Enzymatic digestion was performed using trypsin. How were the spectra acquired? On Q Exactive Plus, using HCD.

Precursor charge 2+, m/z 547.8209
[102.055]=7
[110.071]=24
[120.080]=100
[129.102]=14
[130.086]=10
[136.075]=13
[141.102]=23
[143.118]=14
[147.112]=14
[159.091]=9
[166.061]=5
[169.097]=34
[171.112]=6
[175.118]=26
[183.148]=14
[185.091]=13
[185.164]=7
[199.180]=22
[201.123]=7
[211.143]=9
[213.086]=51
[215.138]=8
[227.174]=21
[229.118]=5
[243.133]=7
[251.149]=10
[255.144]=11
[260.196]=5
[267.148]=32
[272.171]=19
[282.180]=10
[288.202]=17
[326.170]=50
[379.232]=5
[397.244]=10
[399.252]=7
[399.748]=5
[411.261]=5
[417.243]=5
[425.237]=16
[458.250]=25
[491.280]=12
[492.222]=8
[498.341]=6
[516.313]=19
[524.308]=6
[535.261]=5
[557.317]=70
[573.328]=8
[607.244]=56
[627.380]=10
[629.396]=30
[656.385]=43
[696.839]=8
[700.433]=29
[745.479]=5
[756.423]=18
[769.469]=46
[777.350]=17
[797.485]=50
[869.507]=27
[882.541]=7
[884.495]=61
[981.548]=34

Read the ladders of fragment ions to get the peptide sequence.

From precursor m/z 547.8209 and charge 2+, the neutral mass comes to 1093.627 Da.

y series (read from the C-terminus; start 19.018, water plus a proton):
y1 175.118: +156.100 = R
y2 272.171: +97.053 = P
y3 458.250: +186.079 = W
y4 557.317: +99.067 = V
y5 656.385: +99.068 = V
y6 769.469: +113.084 = L/I
y7 884.495: +115.026 = D
y8 981.548: +97.053 = P
Whole peptide (MH+) minus the last y ion: 113.09 = L/I

b series (read from the N-terminus; start 1.007, a proton):
b2 211.143: +210.136 = a mass that would fit L/I + P
b3 326.170: +115.027 = D

Assigned peptide IPDLVVWPR, theoretical mass 1093.628 Da. The ladders do not distinguish L from I.

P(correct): 99%
Peaks accounted for: imm W (159.091), y1 (175.118), a2 (183.148), b2 (211.143), y2-17 (255.144), y2 (272.171), b3 (326.170), int(PDLV) (425.237), y3 (458.250), y8^2+ (491.280), int(PDLVV) (524.308), y4 (557.317), y5 (656.385), y6 (769.469), y7 (884.495), y8 (981.548)